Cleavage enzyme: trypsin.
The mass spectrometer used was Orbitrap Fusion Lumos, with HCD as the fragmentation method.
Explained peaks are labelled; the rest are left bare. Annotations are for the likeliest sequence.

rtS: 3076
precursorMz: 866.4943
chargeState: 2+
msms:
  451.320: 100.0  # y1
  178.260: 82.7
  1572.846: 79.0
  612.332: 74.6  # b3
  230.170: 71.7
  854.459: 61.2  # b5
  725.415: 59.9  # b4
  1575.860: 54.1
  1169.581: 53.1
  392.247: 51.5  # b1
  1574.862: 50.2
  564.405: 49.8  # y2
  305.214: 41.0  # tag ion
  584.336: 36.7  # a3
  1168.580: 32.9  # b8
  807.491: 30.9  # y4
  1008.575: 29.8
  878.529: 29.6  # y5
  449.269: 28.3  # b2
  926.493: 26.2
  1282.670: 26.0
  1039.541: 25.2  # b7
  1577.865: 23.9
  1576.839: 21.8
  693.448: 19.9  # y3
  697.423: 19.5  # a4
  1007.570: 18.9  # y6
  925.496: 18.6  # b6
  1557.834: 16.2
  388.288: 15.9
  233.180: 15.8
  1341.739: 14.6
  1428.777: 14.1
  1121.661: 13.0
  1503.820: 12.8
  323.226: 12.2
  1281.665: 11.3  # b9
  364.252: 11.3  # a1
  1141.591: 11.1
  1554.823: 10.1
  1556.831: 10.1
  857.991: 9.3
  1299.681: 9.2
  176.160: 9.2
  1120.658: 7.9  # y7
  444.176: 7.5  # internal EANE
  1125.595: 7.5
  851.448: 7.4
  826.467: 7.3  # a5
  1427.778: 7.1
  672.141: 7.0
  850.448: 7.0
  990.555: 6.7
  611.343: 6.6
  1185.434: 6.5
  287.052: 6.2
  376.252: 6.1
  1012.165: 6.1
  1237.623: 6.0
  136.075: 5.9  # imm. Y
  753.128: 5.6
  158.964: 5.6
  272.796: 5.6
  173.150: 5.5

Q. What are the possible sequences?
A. {"[TMTpro]-SGYIEANELK[TMTpro]": 0.99}